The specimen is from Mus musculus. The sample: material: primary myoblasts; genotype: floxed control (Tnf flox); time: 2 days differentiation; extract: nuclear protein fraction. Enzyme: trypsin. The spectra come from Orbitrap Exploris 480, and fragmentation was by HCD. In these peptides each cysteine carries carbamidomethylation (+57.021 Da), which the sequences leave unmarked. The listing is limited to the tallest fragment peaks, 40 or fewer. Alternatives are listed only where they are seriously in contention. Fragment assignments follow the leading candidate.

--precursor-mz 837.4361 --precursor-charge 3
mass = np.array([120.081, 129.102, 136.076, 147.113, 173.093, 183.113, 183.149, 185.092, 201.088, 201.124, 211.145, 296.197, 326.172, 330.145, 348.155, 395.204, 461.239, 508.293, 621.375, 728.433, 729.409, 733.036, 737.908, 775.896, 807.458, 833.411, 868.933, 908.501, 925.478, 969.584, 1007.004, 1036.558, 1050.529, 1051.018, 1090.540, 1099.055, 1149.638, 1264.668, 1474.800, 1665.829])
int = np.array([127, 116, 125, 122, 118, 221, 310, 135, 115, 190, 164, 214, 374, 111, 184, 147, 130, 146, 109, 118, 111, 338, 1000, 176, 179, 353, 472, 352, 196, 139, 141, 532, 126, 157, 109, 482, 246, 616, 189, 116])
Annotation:
- 147.11: y1+ +K
- 775.90: y14++
- 1665.83: y15+ +N(+0.98)
- 833.41: y15++
- 868.93: y16++ +A
- 925.48: y17++ +L
- 1007.00: y18++ +Y
- 1050.53: y19++ +S
- 1099.06: y20++ +P
- 733.04: y20+++
- 201.12: b2+ +VT
- 129.10: y1-H2O+
- 728.43: y6-NH3+
- 1090.54: y20-NH3++
- 183.11: b2-H2O+
- 296.20: b3-H2O+
- 330.15: internal-PSY-H2O
- 348.16: internal-PSY
- 461.24: internal-LPSY
- 120.08: immonium F
- 136.08: immonium Y
Candidate sequences:
#1 VTLPSYLAN(+0.98)GGDGFQMIKDELLK (good)
Modifications: deamidation on N9
Theoretical neutral mass: 2509.2774 Da
Mass error: +3.6 ppm
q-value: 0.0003
From protein: 5'-nucleotidase (Nt5e, Q61503)
Location: 497-519
Protein's organism: Mus musculus
Observed mass: 2509.286 Da
Residues the ladder does not order: V1-T2, G10-L22